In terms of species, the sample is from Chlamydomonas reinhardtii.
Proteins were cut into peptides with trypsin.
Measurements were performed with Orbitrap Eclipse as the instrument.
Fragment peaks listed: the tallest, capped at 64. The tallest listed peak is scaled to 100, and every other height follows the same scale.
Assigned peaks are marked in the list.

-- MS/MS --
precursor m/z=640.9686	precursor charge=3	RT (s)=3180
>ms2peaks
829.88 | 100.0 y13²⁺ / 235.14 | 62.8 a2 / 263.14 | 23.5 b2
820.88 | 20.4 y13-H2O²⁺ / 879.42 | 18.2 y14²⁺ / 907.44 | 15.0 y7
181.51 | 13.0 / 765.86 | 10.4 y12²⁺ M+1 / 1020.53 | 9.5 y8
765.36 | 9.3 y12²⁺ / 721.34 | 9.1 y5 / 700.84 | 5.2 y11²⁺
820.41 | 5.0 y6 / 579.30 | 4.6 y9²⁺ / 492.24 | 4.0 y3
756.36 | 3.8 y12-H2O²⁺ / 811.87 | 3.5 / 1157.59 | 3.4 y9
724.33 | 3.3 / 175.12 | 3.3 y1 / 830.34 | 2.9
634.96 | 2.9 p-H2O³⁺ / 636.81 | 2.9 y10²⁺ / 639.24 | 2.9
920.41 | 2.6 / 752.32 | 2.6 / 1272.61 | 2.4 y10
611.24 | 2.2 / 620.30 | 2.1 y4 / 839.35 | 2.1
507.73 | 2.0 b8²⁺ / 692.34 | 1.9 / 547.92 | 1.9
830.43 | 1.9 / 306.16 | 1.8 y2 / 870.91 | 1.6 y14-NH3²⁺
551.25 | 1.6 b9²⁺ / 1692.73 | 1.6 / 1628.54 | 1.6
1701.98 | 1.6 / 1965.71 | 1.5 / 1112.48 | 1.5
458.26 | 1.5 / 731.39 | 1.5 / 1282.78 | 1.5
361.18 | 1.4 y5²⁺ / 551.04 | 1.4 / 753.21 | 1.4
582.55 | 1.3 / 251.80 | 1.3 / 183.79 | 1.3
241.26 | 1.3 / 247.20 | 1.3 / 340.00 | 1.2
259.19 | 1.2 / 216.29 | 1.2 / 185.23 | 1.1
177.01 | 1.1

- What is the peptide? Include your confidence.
  #1 YVEEQDHLSVTQWMR (prob. 0.99)

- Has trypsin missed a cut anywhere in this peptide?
  Missed sites: 0.

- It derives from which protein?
  Phytoene dehydrogenase (PDS, Q6J213), residues 215 to 229.

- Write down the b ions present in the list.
  b2, b8 and b9.